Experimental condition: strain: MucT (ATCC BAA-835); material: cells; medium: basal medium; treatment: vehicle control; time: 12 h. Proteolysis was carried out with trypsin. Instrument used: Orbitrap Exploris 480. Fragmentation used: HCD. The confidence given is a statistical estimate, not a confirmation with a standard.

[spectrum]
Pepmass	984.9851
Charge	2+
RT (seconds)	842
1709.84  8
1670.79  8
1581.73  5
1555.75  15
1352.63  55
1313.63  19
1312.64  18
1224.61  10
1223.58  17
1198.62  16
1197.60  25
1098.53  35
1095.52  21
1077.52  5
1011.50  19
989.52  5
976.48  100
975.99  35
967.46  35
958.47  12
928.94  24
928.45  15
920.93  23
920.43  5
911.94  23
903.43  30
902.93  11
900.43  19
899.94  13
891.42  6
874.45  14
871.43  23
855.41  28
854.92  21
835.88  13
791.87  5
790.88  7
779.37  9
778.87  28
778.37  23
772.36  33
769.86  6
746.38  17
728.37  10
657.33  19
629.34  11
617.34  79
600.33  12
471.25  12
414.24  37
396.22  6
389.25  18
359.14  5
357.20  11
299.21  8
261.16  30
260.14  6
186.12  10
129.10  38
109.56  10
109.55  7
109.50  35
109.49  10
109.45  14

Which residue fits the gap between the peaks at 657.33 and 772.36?
The spacing of 115.03 matches aspartate (D), whose residue mass is 115.03.

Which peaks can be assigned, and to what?
y2 261.16, y3 389.25, y5 617.34, y6 746.38, y7 874.45, y8 1011.50, y9 1098.53, y10 1197.60, y11 1312.64, y13 1555.75, y13(2+) 778.37, y14 1670.79, y14(2+) 835.88, y15(2+) 899.94, y16(2+) 928.45, b3 299.21, b4 414.24, b5 471.25, b6 657.33, b7 772.36, b8 871.43, b9 958.47, b10 1095.52, b11 1223.58, b12 1352.63, b14(2+) 790.88, b15(2+) 854.92, b16(2+) 911.94, y1-18 129.10, y5-17 600.33, y6-18 728.37, y13-17(2+) 769.86, y15-17(2+) 891.42, b4-18 396.22, b10-18 1077.52, b16-18(2+) 902.93, b16-17(2+) 903.43, a6 629.34, precursor-18(2+) 975.99, precursor-17(2+) 976.48, internal-GK 186.12, internal-MK 260.14, internal-PMK 357.20, internal-DGW 359.14, y13(2+) 13C 778.87, b15(2+) 13C 855.41, y11 13C 1313.63

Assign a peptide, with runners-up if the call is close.
* LGKDGWDVSHQEPMKNK - 99%